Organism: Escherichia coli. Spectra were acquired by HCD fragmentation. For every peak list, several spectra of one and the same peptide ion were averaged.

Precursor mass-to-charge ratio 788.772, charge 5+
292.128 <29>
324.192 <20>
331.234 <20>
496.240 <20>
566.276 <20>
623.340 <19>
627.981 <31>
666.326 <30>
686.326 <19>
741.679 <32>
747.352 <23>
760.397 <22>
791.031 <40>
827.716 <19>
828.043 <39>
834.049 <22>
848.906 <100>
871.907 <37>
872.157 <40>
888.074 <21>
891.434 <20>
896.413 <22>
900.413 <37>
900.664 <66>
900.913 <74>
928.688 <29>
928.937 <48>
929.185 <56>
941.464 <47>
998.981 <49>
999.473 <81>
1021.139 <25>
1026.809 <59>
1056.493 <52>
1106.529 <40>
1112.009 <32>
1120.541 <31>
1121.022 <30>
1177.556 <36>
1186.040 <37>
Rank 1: EVIDGYGKPATFYQMQDN[Deamidated]GKPVEGHASQMHYELAK (prob. 0.90)
Modified residues: deamidation on N18
Explained intensity: 58%
Source protein: Lipopolysaccharide export system protein LptA (lptA, P0ADV1)
Residues: 84-118
Residues the ladder does not order: E1-K8, P9-F12, Y13-Q14, G19-K20, P21-E23, G24-H25, S27-Q28, Y31-E32, L33-K35
Explained peaks:
292.128 <29> <int. YQ>
324.192 <20> <b(3)-H2O>
331.234 <20> <y(3)>
496.240 <20> <b(5)-H2O>
566.276 <20> <n/a>
623.340 <19> <y(5)>
627.981 <31> <y(17)+++>
666.326 <30> <y(18)+++>
686.326 <19> <y(12)++>
741.679 <32> <n/a>
747.352 <23> <y(20)+++>
760.397 <22> <y(6)>
791.031 <40> <y(21)+++>
827.716 <19> <n/a>
828.043 <39> <n/a>
834.049 <22> <n/a>
848.906 <100> <y(15)++>
871.907 <37> <n/a>
872.157 <40> <n/a>
888.074 <21> <y(23)+++>
891.434 <20> <y(7)>
896.413 <22> <n/a>
900.413 <37> <n/a>
900.664 <66> <n/a>
900.913 <74> <n/a>
928.688 <29> <n/a>
928.937 <48> <n/a>
929.185 <56> <n/a>
941.464 <47> <y(17)++>
998.981 <49> <y(18)++>
999.473 <81> <y(18)++ M+1>
1021.139 <25> <n/a>
1026.809 <59> <y(27)+++>
1056.493 <52> <y(19)++>
1106.529 <40> <y(9)>
1112.009 <32> <y(20)-NH3++>
1120.541 <31> <n/a>
1121.022 <30> <n/a>
1177.556 <36> <y(10)>
1186.040 <37> <y(21)++>